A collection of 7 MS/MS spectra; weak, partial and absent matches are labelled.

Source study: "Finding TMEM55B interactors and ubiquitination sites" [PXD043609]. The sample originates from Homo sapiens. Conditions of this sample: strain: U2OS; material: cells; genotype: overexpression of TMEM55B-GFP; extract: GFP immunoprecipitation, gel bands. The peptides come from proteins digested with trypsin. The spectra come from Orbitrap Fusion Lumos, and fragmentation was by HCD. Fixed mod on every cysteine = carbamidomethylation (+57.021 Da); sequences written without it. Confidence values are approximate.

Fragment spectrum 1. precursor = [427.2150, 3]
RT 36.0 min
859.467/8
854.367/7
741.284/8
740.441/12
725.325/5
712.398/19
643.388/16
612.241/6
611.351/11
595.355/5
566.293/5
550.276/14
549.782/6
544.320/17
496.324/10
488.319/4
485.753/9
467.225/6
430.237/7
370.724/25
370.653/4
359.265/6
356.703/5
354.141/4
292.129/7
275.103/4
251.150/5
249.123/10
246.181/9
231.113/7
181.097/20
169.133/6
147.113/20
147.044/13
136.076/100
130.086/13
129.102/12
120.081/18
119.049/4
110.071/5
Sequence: YQEFTDHLVK [99%]
Modified residues: none
Protein: Small ribosomal subunit protein uS5 (RPS2, P15880)
Matched peaks: [(110.07, "immonium H"), (120.08, "immonium F"), (129.10, "y(1)-H2O"), (130.09, "y(1)-NH3"), (136.08, "immonium Y"), (147.11, "y(1)"), (231.11, "int(FT-H2O)"), (246.18, "y(2)"), (249.12, "int(FT)"), (251.15, "int(HL)"), (275.10, "b(2)-NH3"), (292.13, "b(2)"), (354.14, "int(TDH)"), (356.70, "y(6)^2"), (359.27, "y(3)"), (430.24, "y(7)^2"), (467.23, "int(TDHL)"), (485.75, "y(8)-H2O^2"), (496.32, "y(4)"), (549.78, "y(9)-H2O^2"), (550.28, "y(9)-NH3^2"), (611.35, "y(5)"), (712.40, "y(6)"), (859.47, "y(7)")]

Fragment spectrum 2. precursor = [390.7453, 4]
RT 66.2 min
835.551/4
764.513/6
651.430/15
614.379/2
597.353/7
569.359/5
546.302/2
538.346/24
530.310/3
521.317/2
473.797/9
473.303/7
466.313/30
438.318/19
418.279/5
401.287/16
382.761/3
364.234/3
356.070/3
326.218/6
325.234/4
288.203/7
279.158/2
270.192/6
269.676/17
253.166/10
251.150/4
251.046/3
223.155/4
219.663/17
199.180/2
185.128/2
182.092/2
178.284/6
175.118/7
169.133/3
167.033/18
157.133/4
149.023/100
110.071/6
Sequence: IRPVMQALLHIIR [99%]
Modified residues: none
Protein: Importin-7 (IPO7, O95373)
Matched peaks: [(110.07, "immonium H"), (157.13, "int(AL-CO)"), (175.12, "y(1)"), (185.13, "int(AL)"), (223.16, "int(LH-CO)"), (251.15, "int(LH)"), (253.17, "b(2)-NH3"), (269.68, "y(4)^2"), (270.19, "b(2)"), (288.20, "y(2)"), (326.22, "y(5)^2"), (364.23, "int(LLH)"), (382.76, "y(6)^2"), (401.29, "y(3)"), (418.28, "y(7)^2"), (438.32, "a(4)"), (466.31, "b(4)"), (473.80, "y(8)-NH3^2"), (521.32, "y(4)-NH3"), (538.35, "y(4)"), (569.36, "a(5)"), (597.35, "b(5)"), (651.43, "y(5)"), (764.51, "y(6)"), (835.55, "y(7)")]

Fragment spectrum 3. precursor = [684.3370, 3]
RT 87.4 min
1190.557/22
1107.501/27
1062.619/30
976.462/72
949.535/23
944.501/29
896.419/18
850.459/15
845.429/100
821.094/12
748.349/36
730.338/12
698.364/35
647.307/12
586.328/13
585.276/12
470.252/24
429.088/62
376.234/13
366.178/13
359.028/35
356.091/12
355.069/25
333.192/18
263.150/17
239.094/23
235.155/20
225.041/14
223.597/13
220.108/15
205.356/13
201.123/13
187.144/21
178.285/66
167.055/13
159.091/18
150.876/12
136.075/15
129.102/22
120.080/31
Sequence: (+26)-KYDVDTLDMVFLDHWK [40%] / another sequence or form [60%]
Matched peaks: [(120.08, "immonium F"), (129.10, "y(1)-H2O"), (136.08, "immonium Y"), (159.09, "immonium W"), (333.19, "y(2)"), (366.18, "int(LDH)"), (470.25, "y(3)"), (585.28, "y(4)"), (647.31, "b(5)"), (698.36, "y(5)"), (730.34, "b(6)-H2O"), (748.35, "b(6)"), (845.43, "y(6)"), (944.50, "y(7)"), (976.46, "b(8)"), (1107.50, "b(9)"), (1190.56, "y(9)")]

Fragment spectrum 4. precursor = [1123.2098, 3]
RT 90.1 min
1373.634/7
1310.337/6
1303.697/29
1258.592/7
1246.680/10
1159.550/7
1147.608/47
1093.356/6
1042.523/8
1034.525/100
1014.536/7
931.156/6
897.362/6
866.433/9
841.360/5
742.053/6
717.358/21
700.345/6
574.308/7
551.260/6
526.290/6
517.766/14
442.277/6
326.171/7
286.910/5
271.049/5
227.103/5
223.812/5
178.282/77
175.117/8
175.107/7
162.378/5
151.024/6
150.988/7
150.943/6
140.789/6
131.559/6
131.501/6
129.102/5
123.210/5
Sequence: KMELSQPEVSEDFEEDGLGVLPAFTSNLER as its M+1 isotope [90%]
Modified residues: none
Protein: Protein mono-ADP-ribosyltransferase PARP4 (PARP4, Q9UKK3)
Matched peaks: [(175.12, "y(1)"), (227.10, "int(PE)"), (326.17, "int(PEV)"), (517.77, "y(9)^2"), (574.31, "y(10)^2"), (717.36, "b(6)"), (866.43, "y(7)"), (1034.53, "y(9)"), (1042.52, "b(9)"), (1147.61, "y(10)"), (1246.68, "y(11)"), (1258.59, "b(11)"), (1303.70, "y(12)"), (1373.63, "b(12)")]

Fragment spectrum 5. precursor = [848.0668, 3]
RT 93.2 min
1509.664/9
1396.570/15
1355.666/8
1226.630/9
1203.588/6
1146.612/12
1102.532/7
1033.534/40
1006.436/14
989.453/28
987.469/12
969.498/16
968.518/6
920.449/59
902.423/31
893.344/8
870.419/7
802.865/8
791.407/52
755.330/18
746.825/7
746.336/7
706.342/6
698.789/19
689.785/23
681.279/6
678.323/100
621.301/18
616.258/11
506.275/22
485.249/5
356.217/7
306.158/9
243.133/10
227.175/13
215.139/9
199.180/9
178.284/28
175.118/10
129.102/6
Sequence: NTDS(ph)PRAALSSSELLELGDSLMR [70%] / NT(ph)DSPRAALSSSELLELGDSLMR [15%] / another sequence or form [15%]
Localization is not certain.
Protein: Ankyrin repeat and IBR domain-containing protein 1 (ANKIB1, Q9P2G1)
Matched peaks, taking the likeliest candidate: [(175.12, "y(1)"), (199.18, "int(LL-CO)"), (215.14, "int(EL-CO)"), (227.18, "int(LL)"), (243.13, "int(EL)"), (306.16, "y(2)"), (356.22, "int(ELL)"), (506.28, "y(4)"), (621.30, "y(5)"), (678.32, "y(6)"), (689.79, "b(13)-H2O^2"), (698.79, "b(13)^2"), (706.34, "b(14)-H3PO4^2"), (746.83, "b(14)-NH3^2"), (755.33, "b(14)^2"), (791.41, "y(7)"), (802.87, "b(15)-H2O^2"), (893.34, "b(8)"), (920.45, "y(8)"), (1006.44, "b(9)"), (1033.53, "y(9)"), (1146.61, "y(10)"), (1396.57, "b(13)"), (1509.66, "b(14)")]

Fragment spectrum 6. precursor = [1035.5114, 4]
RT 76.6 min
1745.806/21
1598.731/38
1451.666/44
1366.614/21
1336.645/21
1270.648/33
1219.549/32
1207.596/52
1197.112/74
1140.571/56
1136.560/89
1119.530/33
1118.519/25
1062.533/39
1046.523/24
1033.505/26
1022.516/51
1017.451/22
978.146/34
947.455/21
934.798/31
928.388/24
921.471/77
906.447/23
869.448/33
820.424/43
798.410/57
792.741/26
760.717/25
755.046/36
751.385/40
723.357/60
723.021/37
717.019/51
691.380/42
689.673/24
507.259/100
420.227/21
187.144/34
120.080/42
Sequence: VREAENVAFANKDQHQLDTILFFDEANTTEAISCIK as its M+1 isotope [90%]
Modified residues: only the fixed ones
Protein: E3 ubiquitin-protein ligase RNF213 (RNF213, Q63HN8)
Matched peaks: [(120.08, "b(2)-NH3^2"), (420.23, "y(3)"), (507.26, "y(4)"), (691.38, "y(6)"), (723.02, "b(19)^3"), (723.36, "b(19)^3 iso1"), (760.72, "b(20)^3"), (798.41, "b(7)"), (820.42, "y(7)"), (869.45, "b(8)"), (921.47, "y(8)"), (934.80, "b(24)^3"), (1022.52, "y(9)"), (1033.51, "b(18)^2"), (1119.53, "y(10)-NH3"), (1136.56, "y(10)"), (1140.57, "b(20)^2"), (1197.11, "b(21)^2"), (1207.60, "y(11)"), (1270.65, "b(22)^2"), (1336.65, "y(12)"), (1451.67, "y(13)"), (1598.73, "y(14)"), (1745.81, "y(15)")]

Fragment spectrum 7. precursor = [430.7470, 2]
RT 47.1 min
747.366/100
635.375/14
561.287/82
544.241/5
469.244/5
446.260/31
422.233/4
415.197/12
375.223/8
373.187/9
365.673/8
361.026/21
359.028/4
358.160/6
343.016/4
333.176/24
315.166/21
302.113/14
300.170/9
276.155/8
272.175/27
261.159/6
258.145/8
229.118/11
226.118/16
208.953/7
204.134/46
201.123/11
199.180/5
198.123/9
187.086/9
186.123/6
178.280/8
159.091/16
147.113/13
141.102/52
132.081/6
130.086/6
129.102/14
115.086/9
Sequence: (+26)-AQFLVEK [40%] / another sequence or form [60%]
Matched peaks: [(129.10, "y(1)-H2O"), (130.09, "y(1)-NH3"), (147.11, "y(1)"), (198.12, "a(2)"), (226.12, "b(2)"), (258.15, "y(2)-H2O"), (276.16, "y(2)"), (373.19, "b(3)"), (375.22, "y(3)"), (422.23, "precursor-NH3^2"), (469.24, "b(4)-NH3"), (635.38, "y(5)")]